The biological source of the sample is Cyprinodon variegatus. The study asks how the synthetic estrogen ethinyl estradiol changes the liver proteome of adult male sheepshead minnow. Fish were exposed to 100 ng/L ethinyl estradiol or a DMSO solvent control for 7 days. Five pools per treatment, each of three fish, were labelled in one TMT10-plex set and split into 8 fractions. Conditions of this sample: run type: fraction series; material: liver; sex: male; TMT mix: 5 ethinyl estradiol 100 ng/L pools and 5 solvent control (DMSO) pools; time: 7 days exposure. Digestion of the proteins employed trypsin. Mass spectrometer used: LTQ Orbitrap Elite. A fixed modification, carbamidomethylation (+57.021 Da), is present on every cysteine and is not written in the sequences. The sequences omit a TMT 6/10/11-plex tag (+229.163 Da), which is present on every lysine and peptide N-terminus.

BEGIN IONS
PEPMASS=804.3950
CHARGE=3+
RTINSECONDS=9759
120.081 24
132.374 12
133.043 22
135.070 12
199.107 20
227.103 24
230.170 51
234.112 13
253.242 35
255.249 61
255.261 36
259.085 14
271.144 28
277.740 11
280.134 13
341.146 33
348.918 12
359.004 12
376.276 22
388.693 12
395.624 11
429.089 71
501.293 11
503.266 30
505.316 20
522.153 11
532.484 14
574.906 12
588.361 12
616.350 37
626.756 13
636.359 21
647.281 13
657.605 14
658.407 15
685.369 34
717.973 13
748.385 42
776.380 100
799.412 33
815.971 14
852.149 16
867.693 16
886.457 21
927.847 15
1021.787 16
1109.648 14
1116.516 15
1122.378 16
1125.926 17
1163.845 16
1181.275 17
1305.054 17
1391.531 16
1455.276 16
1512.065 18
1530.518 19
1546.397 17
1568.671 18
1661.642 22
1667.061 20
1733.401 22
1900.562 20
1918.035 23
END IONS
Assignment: EGSLCPENVFYSYMEK
Posterior probability: 99%
Monoisotopic mass: 2410.1591 Da | Mass error: +1.7 ppm | Matched intensity: 31% | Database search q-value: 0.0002 | Protein's organism: Cyprinodon variegatus | Measured neutral mass: 2410.163 Da | Order not shown by the fragments: E1-S3, P6-N8, V9-Y11, S12-Y13
Explained peaks:
120.081	immonium F
133.043	immonium C(cam)
230.170	whole tag
341.146	int PEN
376.276	y1
503.266	b3
505.316	y2
616.350	b4
636.359	y3
748.385	a5
776.380	b5
886.457	y5
1116.516	b8